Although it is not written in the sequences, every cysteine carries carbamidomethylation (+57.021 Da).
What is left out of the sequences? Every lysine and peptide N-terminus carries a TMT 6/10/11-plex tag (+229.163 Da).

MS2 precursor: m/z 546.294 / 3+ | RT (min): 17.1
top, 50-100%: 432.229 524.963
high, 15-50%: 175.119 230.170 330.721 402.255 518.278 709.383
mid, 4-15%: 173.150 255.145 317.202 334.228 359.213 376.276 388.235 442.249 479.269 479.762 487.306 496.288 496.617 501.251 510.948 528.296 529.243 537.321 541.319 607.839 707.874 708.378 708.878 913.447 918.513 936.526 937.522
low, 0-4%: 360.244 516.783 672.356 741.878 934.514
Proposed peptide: EM[Oxidation]VQEDQKR 90%
PTMs: oxidation on M2
Theoretical neutral mass: 1635.8656 Da
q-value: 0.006
Protein match: Golgi associated, gamma adaptin ear containing, ARF binding protein 1 (Gga1, A0A8I6GLY6)
Observed mass: 1635.860 Da
Fragment annotation: y1 = 175.119; y3^2 = 330.721; y4^2 = 388.235; y6^2 = 516.783; b1 = 359.213; b2-64 = 442.249; b3-64 = 541.319; b6-64 = 913.447; prec-64^3 = 524.963; whole tag = 230.170

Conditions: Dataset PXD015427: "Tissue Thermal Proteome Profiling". Species of origin: Rattus norvegicus. Heated tissue or blood lysates processed with modified SP3, trypsin digestion, TMT10 labelling; shotgun LC-MS/MS on Q Exactive and Orbitrap Fusion Lumos. enzyme=trypsin. Fragmentation type: HCD.